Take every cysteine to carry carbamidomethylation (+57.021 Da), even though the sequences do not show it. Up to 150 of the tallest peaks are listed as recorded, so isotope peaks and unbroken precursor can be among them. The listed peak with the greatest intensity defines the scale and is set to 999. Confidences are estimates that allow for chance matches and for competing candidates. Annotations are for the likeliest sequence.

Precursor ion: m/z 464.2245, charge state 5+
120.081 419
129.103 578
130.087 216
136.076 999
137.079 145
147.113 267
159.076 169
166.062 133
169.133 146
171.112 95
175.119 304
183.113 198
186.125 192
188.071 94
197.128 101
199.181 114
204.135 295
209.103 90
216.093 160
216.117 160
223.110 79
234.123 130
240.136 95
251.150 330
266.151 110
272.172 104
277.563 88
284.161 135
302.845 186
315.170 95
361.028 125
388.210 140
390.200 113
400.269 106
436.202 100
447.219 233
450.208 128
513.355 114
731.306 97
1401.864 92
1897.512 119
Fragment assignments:
- 147.11: y1 +K
- 204.14: y2 +G
- 390.20: y4 +GE
- 447.22: y5 +G
- 251.15: b2 +LH
- 388.21: b3 +H
- 129.10: y1-H2O
- 130.09: y1-NH3
- 186.13: y2-H2O
- 315.17: y3-H2O
- 136.08: imm(Y)
- 137.08: imm(Y) iso1
Putative IDs:
1. LHHIM[Oxidation]LDIHHACVNYGGEGK (fairly high, 90%)
Modified residues: oxidation on M5; Precursor mass error: -1.3 ppm; Share of listed intensity explained: 47%; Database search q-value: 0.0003; Organism: Proteus mirabilis; Neutral mass: 2316.086 Da; Order not fixed by the main ion series: L1-H2, I4-Y15, G17-E18

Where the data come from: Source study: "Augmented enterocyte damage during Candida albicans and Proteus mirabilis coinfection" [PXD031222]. The study covers Candida albicans and Proteus mirabilis HI4320. The sample: strain: HI4320; medium: KBM cell culture medium; treatment: none (unconditioned medium); time: 5 h. Protein cleavage by trypsin. The mass spectrometer was Q Exactive HF.